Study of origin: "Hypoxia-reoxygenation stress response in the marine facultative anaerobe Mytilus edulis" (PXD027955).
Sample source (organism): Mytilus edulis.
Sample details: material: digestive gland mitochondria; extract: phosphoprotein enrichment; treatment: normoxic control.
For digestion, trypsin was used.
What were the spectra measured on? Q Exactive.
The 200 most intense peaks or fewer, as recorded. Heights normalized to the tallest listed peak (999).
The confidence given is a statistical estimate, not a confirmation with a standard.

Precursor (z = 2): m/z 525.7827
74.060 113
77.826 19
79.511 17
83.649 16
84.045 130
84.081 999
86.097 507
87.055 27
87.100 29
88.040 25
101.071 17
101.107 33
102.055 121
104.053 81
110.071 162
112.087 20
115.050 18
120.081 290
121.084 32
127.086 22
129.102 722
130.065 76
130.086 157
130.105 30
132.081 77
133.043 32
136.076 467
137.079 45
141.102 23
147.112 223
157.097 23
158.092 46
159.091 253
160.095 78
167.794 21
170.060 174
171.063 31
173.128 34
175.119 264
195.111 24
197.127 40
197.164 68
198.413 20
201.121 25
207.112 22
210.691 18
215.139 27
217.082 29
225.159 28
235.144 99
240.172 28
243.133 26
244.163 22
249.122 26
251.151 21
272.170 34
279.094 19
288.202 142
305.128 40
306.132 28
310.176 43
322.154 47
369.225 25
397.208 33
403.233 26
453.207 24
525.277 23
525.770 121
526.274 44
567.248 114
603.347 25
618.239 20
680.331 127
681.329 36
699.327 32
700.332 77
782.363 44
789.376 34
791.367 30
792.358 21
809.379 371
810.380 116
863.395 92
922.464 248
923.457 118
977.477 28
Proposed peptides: {"KLELNYDR": "very high, 99%"}
Modified residues: none
Formula: C46H75N13O15
Calculated monoisotopic mass: 1049.5506 Da
Share of listed intensity explained: 47%
Backbone bonds with an ion: 6 of 7
Species: Mytilus edulis
Order not fixed by the main ion series: Y6-D7
Explained peaks: 84.045 imm E-H2O, 84.081 imm K-NH3, 86.097 imm L/I, 87.055 imm N, 87.100 imm L/I isotope, 88.040 imm D, 101.107 a1, 102.055 imm E, 112.087 imm R-NH3, 136.076 imm Y, 137.079 imm Y isotope, 158.092 y1-NH3, 175.119 y1, 225.159 b2-NH3, 453.207 y3, 567.248 y4, 680.331 y5, 681.329 y5 isotope, 791.367 y6-H2O, 792.358 y6-NH3, 809.379 y6, 810.380 y6 isotope, 922.464 y7